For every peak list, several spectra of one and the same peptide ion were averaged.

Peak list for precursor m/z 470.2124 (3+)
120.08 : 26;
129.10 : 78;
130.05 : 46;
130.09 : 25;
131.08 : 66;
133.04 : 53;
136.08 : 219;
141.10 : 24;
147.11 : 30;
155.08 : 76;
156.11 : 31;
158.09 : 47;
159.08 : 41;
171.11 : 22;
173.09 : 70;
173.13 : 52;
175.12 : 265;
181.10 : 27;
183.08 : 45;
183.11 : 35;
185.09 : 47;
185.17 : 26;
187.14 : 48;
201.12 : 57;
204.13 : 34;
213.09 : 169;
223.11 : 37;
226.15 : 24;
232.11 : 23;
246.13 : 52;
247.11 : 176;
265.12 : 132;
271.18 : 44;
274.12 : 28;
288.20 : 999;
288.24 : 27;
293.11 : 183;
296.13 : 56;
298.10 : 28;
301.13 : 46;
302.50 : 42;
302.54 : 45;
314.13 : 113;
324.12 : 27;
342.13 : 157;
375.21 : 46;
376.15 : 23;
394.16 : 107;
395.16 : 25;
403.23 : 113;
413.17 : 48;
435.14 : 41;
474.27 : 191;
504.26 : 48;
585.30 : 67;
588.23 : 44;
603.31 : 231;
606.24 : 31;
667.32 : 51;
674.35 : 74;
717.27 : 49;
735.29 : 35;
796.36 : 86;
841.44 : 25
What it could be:
- YETPDEAEADIR (confidence 99%)
Matched intensity: 67% | Protein match: 2-methylcitrate synthase (prpC, P31660) | Residues: 249-260 | Taxon: Escherichia coli | Residues whose order the peaks leave open: Y1-E2, P4-D5
Assigned peaks: 175.12 [y1+]; 288.20 [y2+]; 403.23 [y3+]; 474.27 [y4+]; 603.31 [y5+]; 674.35 [y6+]; 293.11 [b2+]; 394.16 [b3+]; 606.24 [b5+]; 735.29 [b6+]; 158.09 [y1-NH3+]; 271.18 [y2-NH3+]; 585.30 [y5-H2O+]; 376.15 [b3-H2O+]; 588.23 [b5-H2O+]; 717.27 [b6-H2O+]; 265.12 [a2+]; 185.09 [internal-PD-CO]; 213.09 [internal-PD]; 296.13 [internal-TPD-H2O]; 314.13 [internal-TPD]; 324.12 [internal-PDE-H2O]; 342.13 [internal-PDE]; 413.17 [internal-PDEA]; 136.08 [immonium Y]; 395.16 [b3+ M+1]

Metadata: The biological source of the sample is Escherichia coli. Fragmentation: HCD.